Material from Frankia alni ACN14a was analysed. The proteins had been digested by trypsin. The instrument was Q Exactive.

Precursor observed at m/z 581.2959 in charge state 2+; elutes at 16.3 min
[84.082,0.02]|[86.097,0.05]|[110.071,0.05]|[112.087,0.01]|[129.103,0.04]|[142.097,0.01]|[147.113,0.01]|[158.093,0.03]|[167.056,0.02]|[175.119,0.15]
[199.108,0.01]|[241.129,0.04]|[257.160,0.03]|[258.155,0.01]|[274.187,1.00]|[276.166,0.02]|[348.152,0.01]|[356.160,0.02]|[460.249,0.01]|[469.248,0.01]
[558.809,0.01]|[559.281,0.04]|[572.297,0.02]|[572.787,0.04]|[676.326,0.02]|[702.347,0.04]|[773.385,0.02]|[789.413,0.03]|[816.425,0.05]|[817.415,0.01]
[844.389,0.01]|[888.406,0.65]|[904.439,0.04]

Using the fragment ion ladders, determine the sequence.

Given a precursor m/z of 581.2959 and a charge of 2+, the neutral mass equals 1160.577 Da.

Take water plus a proton (19.018) as the start and read the y series from the C-terminus:
y1 175.119: +156.101 = R
y2 274.187: +99.068 = V
y? 460.249: +186.062 = possibly W, or A + D, or E + G (order not shown)
y? 676.326: +216.077 = possibly D + T, or E + S (order not shown)
y? 789.413: +113.087 = L/I
y? 904.439: +115.026 = D
Delta mass, final y ion to intact peptide (MH+): 257.15 = possibly E + K, or R + T (order not shown)

b ladder (N-terminus first), start = proton (1.007):
b2 258.155: +257.148 = possibly E + K, or R + T (order not shown)
b? 702.347: +444.192 = a gap, left open
b? 773.385: +71.038 = A
b? 888.406: +115.021 = D
Interval from the last b ion to the full peptide (MH+ less H2O): 255.17 = possibly R + V (order not shown)

Together the steps give [257.148]DL[216.077]ADVR, with each open stretch written as its mass. Mass does not tell L from I, so L stands for either.

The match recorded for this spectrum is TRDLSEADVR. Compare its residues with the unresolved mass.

257.148 = TR (calculated 257.149)
216.077 = SE (calculated 216.075)
Total: 1160.579 Da calculated, 1160.577 Da from the precursor.

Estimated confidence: secure, 99%
Fragment matches:
86.097: imm. L/I
112.087: imm. R-NH3
158.093: y1-NH3
175.119: y1
241.129: b2-NH3
257.160: y2-NH3
258.155: b2
274.187: y2
356.160: b3-NH3
460.249: y4
469.248: b4-NH3
572.297: parent-H2O++
572.787: parent-NH3++
676.326: y6
702.347: b6
773.385: b7
789.413: y7
888.406: b8
904.439: y8